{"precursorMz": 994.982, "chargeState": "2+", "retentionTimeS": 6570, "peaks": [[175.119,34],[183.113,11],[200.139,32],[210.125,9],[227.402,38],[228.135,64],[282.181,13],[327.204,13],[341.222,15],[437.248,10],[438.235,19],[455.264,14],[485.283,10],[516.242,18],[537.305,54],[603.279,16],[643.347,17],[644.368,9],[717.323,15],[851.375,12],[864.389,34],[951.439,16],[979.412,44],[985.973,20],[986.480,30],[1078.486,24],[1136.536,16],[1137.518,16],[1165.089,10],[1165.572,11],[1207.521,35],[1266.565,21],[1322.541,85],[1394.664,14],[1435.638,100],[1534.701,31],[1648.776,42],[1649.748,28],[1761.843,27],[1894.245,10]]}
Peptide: QVINVIDEVDFNSPEDR - 0.99
Mods: none
Formula: C85H133N23O32
Backbone bonds with an ion: 13 of 16
Source protein: site-specific DNA-methyltransferase (adenine-specific) (hsdM, A0A0H2ZNQ8)
Stretches of unproven order: Q1-V2, P14-D16
Peak annotations:
| m/z | ion |
|---|---|
| 175.119 | y1 |
| 200.139 | a2 |
| 210.125 | b2-H2O |
| 228.135 | b2 |
| 327.204 | int(VIN) |
| 341.222 | b3 |
| 437.248 | b4-H2O |
| 438.235 | b4-NH3 |
| 455.264 | b4 |
| 516.242 | y4 |
| 537.305 | b5-NH3 |
| 603.279 | y5 |
| 717.323 | y6 |
| 864.389 | y7 |
| 979.412 | y8 |
| 985.973 | p-H2O(2+) |
| 986.480 | p-NH3(2+) |
| 1078.486 | y9 |
| 1207.521 | y10 |
| 1322.541 | y11 |
| 1435.638 | y12 |
| 1534.701 | y13 |
| 1648.776 | y14 |
| 1761.843 | y15 |

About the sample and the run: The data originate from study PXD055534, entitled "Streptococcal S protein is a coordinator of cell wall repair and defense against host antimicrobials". The sample originates from Streptococcus pneumoniae D39. Recorded for this sample: strain: D39; material: cell lysate; medium: C+Y medium; time: exponential phase (OD600 0.2); extract: GFP-Trap pull-down. Digestion: trypsin. Spectrometer: Orbitrap Exploris 480.